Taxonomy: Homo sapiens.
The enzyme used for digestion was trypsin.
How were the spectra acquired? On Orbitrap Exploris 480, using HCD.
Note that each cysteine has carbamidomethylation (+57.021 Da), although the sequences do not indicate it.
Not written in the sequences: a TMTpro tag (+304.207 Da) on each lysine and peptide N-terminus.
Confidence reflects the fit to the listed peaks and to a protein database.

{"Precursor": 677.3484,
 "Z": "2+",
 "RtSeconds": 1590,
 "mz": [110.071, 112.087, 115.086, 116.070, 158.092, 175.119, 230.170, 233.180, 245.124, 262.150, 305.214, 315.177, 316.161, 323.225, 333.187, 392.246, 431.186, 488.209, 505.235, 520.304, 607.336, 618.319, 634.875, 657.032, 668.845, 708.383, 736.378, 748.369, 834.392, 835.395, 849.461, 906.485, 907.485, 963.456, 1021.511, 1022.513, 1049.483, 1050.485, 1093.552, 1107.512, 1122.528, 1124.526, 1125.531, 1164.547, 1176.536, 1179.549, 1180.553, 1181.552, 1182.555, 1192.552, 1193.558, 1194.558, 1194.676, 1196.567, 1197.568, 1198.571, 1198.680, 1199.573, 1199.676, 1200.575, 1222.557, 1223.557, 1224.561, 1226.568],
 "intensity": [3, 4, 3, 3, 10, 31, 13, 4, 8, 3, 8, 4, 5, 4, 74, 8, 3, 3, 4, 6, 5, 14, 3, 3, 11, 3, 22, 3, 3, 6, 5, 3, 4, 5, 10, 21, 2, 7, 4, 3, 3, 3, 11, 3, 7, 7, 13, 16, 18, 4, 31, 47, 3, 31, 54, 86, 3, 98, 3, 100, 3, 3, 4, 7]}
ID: RCDIGDASR
Certainty: 0.99
Chemical formula: C47[13C]7H93N17[15N]2O19S
From protein: Terminal uridylyltransferase 4 (TUT4, Q5TAX3)
Order not shown by the fragments: R1-D3
Annotated peaks: 112.087 is imm R-NH3 | 158.092 is y1-NH3 | 175.119 is y1 | 245.124 is y2-NH3 | 262.150 is y2 | 305.214 is cleaved tag | 315.177 is y3-H2O | 316.161 is y3-NH3 | 333.187 is y3 | 431.186 is y4-NH3 | 488.209 is y5-NH3 | 505.235 is y5 | 618.319 is y6 | 708.383 is a3 | 736.378 is b3 | 849.461 is b4 | 906.485 is b5 | 1021.511 is b6